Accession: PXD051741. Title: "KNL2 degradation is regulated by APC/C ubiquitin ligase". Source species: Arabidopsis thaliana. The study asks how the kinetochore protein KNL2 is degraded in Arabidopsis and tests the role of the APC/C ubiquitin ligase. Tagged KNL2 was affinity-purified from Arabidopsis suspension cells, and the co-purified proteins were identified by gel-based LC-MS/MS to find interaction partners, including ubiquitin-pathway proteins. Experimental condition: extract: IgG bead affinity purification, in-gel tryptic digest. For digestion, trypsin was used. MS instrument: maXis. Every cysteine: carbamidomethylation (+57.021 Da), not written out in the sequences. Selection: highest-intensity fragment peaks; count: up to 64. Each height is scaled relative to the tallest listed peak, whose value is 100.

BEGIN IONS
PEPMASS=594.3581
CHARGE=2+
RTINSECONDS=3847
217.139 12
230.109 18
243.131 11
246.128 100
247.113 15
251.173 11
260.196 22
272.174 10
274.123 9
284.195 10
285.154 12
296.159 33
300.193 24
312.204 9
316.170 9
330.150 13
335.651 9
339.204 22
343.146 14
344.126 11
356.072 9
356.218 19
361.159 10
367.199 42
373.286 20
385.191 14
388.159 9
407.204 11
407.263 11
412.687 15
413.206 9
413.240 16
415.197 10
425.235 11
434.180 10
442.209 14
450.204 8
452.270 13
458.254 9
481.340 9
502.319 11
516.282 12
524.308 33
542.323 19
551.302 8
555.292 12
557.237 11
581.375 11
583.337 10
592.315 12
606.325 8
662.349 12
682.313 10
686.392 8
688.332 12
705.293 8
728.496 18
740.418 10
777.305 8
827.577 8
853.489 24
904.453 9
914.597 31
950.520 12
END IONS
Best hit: CISVLLELIK
Confidence in the match: 99%
Next best: nothing close
Calculated mass: 1186.6995 Da
Matched intensity: 34%
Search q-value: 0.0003
Measured neutral mass: 1186.702 Da
Peak identities: 246.128 is a2, 260.196 is y2, 274.123 is b2, 300.193 is int(ISV), 343.146 is b3-H2O, 356.218 is int(LLE), 361.159 is b3, 373.286 is y3, 442.209 is b4-H2O, 502.319 is y4, 555.292 is b5-H2O, 686.392 is b6, 728.496 is y6, 827.577 is y7, 914.597 is y8